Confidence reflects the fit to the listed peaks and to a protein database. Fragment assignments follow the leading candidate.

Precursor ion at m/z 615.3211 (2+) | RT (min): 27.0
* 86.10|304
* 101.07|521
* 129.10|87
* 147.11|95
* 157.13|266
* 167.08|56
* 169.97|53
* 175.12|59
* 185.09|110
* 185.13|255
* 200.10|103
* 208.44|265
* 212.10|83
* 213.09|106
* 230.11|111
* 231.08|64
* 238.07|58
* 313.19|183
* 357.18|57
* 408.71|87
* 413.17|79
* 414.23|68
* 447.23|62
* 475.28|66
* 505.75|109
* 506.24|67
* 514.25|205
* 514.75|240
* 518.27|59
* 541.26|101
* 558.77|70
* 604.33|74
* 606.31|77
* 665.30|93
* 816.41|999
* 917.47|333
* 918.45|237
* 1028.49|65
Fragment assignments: imm. L/I at 86.10, imm. Q at 101.07, y1-H2O+ at 129.10, y1+ at 147.11, a2+ at 157.13, internal PD-CO at 185.09, b2+ at 185.13, internal AQ at 200.10, internal QT-H2O at 212.10, internal PD at 213.09, internal QT at 230.11, b3+ at 313.19, y7++ at 408.71, internal PDEA at 413.17, b4+ at 414.23, y4+ at 475.28, y9-H2O++ at 514.25, y9-NH3++ at 514.75, internal PDEAK at 541.26, y10++ at 558.77, y5+ at 604.33, p-H2O++ at 606.31, y7+ at 816.41, y8+ at 917.47, y9-NH3+ at 1028.49
Putative peptide: LAQTPDEAKEK - very strong, 99%
Monoisotopic mass: 1228.6299 Da | Mass error: -1.9 ppm | Bonds covered: 7 of 10 | Species: Amycolatopsis mediterranei | Neutral mass: 1228.628 Da | Order taken from the database: P5-D6, A8-E10

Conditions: This sample is of Amycolatopsis mediterranei S699 origin. Experimental condition: material: cells. Enzyme used for proteolysis: trypsin. MS used: Q Exactive.